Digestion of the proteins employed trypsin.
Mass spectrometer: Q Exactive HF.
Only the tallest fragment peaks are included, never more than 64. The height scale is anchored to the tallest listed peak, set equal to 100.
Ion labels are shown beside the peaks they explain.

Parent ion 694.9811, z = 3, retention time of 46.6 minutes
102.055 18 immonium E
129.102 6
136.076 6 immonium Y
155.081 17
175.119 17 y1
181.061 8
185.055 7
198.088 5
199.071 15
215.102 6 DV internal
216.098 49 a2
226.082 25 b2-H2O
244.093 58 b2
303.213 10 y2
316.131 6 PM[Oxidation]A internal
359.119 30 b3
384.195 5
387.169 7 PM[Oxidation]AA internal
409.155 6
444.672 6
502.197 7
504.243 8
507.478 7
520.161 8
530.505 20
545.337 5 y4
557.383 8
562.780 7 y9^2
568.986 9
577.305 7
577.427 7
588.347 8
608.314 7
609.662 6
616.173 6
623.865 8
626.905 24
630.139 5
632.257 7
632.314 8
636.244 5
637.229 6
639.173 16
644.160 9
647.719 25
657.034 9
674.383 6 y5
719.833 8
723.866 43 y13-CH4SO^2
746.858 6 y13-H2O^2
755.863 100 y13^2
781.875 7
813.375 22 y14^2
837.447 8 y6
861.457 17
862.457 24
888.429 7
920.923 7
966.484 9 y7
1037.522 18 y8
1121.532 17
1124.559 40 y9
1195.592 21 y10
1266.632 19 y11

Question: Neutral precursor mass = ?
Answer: Computed: 2081.921 Da. Method: (m/z − 1.00728) × 3.

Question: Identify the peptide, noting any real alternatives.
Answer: NEDVDPM[Oxidation]AASAEYELEKR
Probability: 99%

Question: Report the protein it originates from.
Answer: Neurabin-2 (Ppp1r9b, Q6R891), residues 471 to 488.

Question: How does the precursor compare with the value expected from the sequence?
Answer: The calculated m/z equals 694.9810; accordingly, the error equals +0.1 ppm.